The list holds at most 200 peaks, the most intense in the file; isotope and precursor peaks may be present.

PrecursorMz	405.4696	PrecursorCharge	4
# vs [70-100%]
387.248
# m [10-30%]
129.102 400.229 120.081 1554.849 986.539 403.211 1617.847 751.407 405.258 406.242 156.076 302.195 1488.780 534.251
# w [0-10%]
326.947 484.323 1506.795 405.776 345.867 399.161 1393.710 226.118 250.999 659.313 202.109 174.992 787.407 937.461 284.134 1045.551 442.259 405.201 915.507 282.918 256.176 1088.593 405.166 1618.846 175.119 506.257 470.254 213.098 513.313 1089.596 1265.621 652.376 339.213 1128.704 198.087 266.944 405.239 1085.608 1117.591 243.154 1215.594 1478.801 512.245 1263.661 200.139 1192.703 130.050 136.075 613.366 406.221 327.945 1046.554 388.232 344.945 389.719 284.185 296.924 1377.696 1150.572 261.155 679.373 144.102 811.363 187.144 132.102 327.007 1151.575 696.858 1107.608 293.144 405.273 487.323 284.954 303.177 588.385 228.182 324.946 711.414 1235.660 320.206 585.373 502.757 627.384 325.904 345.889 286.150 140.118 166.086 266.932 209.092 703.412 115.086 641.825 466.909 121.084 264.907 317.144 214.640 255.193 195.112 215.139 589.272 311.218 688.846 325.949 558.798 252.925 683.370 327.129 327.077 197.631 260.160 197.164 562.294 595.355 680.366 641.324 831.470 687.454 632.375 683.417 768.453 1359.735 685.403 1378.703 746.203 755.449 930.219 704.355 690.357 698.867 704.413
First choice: RVM(+15.99)MVAKKFLDAGH
Chance of being right: 99%
Formula: C71H119N21O18S2
Calculated monoisotopic mass: 1617.8483 Da
Share of listed intensity explained: 22%
Bond coverage: 12 of 13
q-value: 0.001
Neutral mass: 1617.849 Da
Stretches of unproven order: R1-V2
Fragment ions:
* 156.08 = y1 +H
* 213.10 = y2 +G
* 284.13 = y3 +A
* 399.16 = y4 +D
* 512.25 = y5 +L
* 659.31 = y6 +F
* 787.41 = y7 +K
* 915.51 = y8 +K
* 986.54 = y9 +A
* 1085.61 = y10 +V
* 256.18 = b2 +RV
* 403.21 = b3 +M(+15.99)
* 202.11 = b3^2
* 534.25 = b4 +M
* 704.36 = b6 +VA
* 1107.61 = b9 +KKF
* 120.08 = b2-NH3^2
* 339.21 = b3-CH4SO
* 470.25 = b4-CH4SO
* 768.45 = b7-CH4SO
* 228.18 = a2
* 506.26 = a4
* 1618.85 = p

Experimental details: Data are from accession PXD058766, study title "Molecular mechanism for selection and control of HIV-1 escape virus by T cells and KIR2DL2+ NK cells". Species in the dataset: Homo sapiens and Human immunodeficiency virus 1. The study examines how HLA-C*12:02-restricted CD8+ T cells select an HIV-1 Pol escape mutant (PolV472A) and how KIR2DL2+ NK cells recognise cells infected with it. HLA class I immunopeptidomes were profiled from CD4.221-C*12:02 cells infected with wild-type NL4-3 or the PolV472A mutant virus, each sample split into odd and even HPLC fraction pools. The sample: strain: CD4.221-C*12:02; material: B lymphoblastoid cells; treatment: HIV-1 NL4-3 infection; genotype: virus wild type; time: 3 days post infection; extract: HLA class I peptides (W6/32 immunoprecipitation); fraction: odd fraction pool. Enzyme: none (no digestion step). Acquired on Q Exactive HF.